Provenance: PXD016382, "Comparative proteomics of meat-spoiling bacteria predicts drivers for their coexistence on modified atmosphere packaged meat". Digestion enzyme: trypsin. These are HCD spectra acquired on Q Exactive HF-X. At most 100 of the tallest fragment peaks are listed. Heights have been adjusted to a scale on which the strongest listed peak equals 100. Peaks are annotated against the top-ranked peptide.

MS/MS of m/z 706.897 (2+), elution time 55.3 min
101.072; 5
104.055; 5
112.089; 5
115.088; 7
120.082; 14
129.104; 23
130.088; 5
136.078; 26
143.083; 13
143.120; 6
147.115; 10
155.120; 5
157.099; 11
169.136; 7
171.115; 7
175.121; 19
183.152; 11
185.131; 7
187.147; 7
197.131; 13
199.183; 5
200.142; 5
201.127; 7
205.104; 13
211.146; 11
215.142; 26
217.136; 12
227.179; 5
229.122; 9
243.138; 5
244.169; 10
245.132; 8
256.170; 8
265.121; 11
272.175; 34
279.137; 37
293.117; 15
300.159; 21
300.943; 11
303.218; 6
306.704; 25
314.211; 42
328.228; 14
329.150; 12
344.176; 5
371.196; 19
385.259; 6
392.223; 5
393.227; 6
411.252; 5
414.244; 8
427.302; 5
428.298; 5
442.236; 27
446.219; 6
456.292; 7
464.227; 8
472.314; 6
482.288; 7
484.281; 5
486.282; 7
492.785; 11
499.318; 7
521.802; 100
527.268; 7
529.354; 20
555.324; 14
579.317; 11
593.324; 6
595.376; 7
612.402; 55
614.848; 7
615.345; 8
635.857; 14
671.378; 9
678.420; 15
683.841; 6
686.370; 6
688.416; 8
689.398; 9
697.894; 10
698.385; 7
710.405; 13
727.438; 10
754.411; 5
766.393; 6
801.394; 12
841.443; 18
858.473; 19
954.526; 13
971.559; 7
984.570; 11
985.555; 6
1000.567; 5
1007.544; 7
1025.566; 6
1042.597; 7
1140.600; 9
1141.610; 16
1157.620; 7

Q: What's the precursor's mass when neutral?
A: Applying (m/z − 1.00728) × 2 yields 1411.779 Da.

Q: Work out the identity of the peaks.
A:
175.12: y(1) +R
272.18: y(2) +P
499.32: y(4) +AR
612.40: y(5) +I
858.47: y(7) +MD
971.56: y(8) +L
486.28: y(8)++
1042.60: y(9) +A
521.80: y(9)++
1157.62: y(10) +D
579.32: y(10)++
635.86: y(11)++ +L
671.38: y(12)++ +A
143.08: b(2) +AA
256.17: b(3) +L
371.20: b(4) +D
442.24: b(5) +A
555.32: b(6) +L
686.37: b(7) +M
801.39: b(8) +D
1141.61: b(11) +IAR
411.25: y(3)-NH3
482.29: y(4)-NH3
595.38: y(5)-NH3
710.41: y(6)-NH3
841.44: y(7)-NH3
954.53: y(8)-NH3
1025.57: y(9)-NH3
1140.60: y(10)-NH3
115.09: a(2)
697.89: precursor-H2O++
698.39: precursor-NH3++
185.13: AL internal
201.13: LD-CO internal
229.12: LD internal
300.16: ALD internal
104.06: M immonium
112.09: R-NH3 immonium

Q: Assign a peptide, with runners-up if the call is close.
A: {"AALDALMDIARPR": "almost certain"}